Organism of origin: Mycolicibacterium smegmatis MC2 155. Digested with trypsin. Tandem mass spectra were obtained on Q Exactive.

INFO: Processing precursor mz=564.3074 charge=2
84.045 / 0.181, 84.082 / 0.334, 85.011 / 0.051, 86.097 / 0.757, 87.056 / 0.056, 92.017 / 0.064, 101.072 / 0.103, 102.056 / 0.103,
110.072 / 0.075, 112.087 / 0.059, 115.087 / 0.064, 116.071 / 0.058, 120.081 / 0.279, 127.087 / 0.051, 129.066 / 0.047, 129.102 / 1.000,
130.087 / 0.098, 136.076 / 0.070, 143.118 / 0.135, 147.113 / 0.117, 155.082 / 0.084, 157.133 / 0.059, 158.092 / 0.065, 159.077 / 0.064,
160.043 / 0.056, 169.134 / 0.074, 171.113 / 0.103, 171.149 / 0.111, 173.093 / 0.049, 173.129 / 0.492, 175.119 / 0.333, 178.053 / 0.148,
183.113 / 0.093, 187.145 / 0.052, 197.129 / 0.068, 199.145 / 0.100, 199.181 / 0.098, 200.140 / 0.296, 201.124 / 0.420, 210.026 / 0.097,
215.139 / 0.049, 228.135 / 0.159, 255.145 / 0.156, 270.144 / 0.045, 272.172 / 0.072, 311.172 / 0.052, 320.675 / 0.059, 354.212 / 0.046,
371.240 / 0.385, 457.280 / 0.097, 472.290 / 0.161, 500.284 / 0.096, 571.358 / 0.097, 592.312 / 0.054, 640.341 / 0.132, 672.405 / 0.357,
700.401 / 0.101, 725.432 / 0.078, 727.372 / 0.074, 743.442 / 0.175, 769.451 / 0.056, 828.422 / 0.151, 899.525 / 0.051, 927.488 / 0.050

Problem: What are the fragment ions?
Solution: {"y1 +R": 175.12, "y3 +PV": 371.24, "y6 +PGD": 640.34, "y6(2+)": 320.68, "y7 +S": 727.37, "y8 +T": 828.42, "y9 +V": 927.49, "b2 +SL": 201.12, "y1-17": 158.09, "y3-17": 354.21, "b2-18": 183.11, "a2": 173.13, "L/I immonium": 86.10, "R-17 immonium": 112.09}

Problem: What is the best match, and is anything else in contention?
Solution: SLVTSPGDPVR (99%)

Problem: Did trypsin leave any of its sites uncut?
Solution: Count: 0.

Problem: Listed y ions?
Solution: y1, y3, y6, y7, y8 and y9.